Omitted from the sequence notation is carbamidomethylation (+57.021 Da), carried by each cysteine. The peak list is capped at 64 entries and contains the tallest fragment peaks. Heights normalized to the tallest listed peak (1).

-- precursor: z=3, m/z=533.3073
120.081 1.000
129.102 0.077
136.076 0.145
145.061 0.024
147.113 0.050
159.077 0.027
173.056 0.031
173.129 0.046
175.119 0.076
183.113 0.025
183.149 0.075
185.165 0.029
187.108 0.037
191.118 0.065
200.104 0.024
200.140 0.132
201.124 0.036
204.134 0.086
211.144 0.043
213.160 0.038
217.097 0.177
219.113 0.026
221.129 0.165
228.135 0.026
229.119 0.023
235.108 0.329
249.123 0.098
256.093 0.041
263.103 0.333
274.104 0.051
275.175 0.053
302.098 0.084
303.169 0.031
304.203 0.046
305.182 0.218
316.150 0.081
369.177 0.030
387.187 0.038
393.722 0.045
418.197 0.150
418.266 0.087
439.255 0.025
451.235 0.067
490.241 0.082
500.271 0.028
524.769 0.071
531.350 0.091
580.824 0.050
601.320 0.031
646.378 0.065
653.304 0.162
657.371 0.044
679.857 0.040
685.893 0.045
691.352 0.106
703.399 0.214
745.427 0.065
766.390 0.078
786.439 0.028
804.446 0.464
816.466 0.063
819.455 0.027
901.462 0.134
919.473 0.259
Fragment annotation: y1 +R = 175.119, y5 = 691.352, y6 +K = 819.455, y9^2+ +LDL = 580.824, y11^2+ +PI = 685.893, b2 +NI = 228.135, b12-18^2+ = 703.399, a2 = 200.140, imm(Y) = 136.076
Best candidate: NIPILDLKPQYQR
Conf.: 90%
Modifications: none
Chemical formula: C73H120N20O20
Error: +0.8 ppm
Intensity explained: 13%
Measured neutral mass: 1596.900 Da
Apparently also in the isolation window: FDTGDLLTGK, 2+, precursor 533.77. Ions: y1 = 147.113, y2 = 204.134, b2 = 263.103, y3 = 305.182, y4 = 418.266, y5 = 531.350, y6 = 646.378, y8 = 804.446, y9 = 919.473

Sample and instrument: Material from Synechocystis sp. PCC 6803 substr. GT-I was analysed. Sample conditions: strain: PCC 6803 substrain GT-I; material: cells; medium: BG-11; setting: turbidostat photobioreactor, artificial day-night light regime, 7% CO2. Proteins were cut into peptides with trypsin. These are HCD spectra acquired on Q Exactive HF.